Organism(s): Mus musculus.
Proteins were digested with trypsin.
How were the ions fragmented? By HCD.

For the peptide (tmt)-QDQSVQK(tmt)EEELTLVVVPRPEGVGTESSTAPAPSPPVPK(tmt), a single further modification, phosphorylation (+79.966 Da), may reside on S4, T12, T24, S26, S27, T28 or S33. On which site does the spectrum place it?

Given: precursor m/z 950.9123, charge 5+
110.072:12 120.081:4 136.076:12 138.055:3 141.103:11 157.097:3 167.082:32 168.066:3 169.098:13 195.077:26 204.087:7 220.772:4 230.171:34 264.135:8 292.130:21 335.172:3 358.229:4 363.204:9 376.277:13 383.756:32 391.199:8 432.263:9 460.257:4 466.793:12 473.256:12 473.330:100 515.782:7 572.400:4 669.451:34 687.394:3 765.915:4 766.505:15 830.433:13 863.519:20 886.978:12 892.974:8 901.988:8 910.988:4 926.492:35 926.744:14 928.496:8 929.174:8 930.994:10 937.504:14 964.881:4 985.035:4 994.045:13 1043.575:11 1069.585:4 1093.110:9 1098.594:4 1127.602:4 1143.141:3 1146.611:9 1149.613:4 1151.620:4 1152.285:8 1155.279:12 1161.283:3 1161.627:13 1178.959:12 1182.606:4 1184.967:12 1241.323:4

Modification at S33 explains y7++ at 515.782, b28+++ at 1161.283 and b29+++ at 1184.967; modification at T28 does not. The modification must be on S33, not on S27, to fit y7++ at 515.782, b27+++ at 1127.602 and b29+++ at 1184.967. On the basis of y7++ at 515.782, b26+++ at 1098.594 and b29+++ at 1184.967, the site that fits is S33, not S26. Result: site S33, (tmt)-QDQSVQK(tmt)EEELTLVVVPRPEGVGTESSTAPAPS(ph)PPVPK(tmt).

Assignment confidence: strong
Marked peaks: y1+ at 376.277; y2+ at 473.330; y3+ at 572.400; y4+ at 669.451; y5+ at 766.505; y5++ at 383.756; y7++ at 515.782; b1+ at 358.229; b2+ at 473.256; b9++ at 765.915; b10++ at 830.433; b11++ at 886.978; b12++ at 937.504; b13++ at 994.045; b14++ at 1043.575; b15++ at 1093.110; b25+++ at 1069.585; b26+++ at 1098.594; b27+++ at 1127.602; b28+++ at 1161.283; b29+++ at 1184.967; y7-H3PO4++ at 466.793; b12-H2O++ at 928.496; b13-H2O++ at 985.035; internal-AP-CO at 141.103; internal-GV at 157.097; internal-AP at 169.098; intact tag at 230.171